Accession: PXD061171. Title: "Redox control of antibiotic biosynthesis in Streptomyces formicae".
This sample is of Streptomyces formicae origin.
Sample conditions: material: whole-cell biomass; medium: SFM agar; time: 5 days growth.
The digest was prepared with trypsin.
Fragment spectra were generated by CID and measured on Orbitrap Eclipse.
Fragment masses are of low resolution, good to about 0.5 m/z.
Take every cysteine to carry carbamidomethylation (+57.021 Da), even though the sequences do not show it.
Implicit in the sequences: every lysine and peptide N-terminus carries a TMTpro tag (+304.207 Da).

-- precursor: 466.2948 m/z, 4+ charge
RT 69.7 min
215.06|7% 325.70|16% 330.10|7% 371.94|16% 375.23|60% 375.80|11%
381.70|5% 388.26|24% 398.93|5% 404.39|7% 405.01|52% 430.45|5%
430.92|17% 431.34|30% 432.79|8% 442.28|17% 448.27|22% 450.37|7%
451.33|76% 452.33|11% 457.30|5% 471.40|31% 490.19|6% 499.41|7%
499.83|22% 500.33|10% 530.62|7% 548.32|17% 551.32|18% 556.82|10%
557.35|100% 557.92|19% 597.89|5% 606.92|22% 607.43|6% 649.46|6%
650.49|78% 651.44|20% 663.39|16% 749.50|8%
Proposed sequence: VFVVDDKK
Probability: 99%
Could also be: none
Modified residues: only the fixed ones
Calculated monoisotopic mass: 1861.1495 Da
Precursor error: +0.3 ppm
Share of listed intensity explained: 67%
Backbone bonds with an ion: 7 of 7
Protein: Branched-chain amino acid ABC transporter, amino acid-binding protein (KY5_1964, A0A291Q5U5)
Protein positions: 190-197
Residues whose order the peaks leave open: none
Ions assigned: 557.35 y_4++; 650.49 b_3; 451.33 y_1; 375.23 b_4++; 405.01 y_5+++; 606.92 y_5++; 499.83 y_3++; 651.44 b_3 13C; 551.32 b_2; 548.32 y_4-H2O++; 442.28 y_2++; 371.94 y_4+++; 452.33 y_1 13C; 749.50 b_4; 432.79 b_5++; 404.39 b_1; 490.19 b_6++; 597.89 y_5-H2O++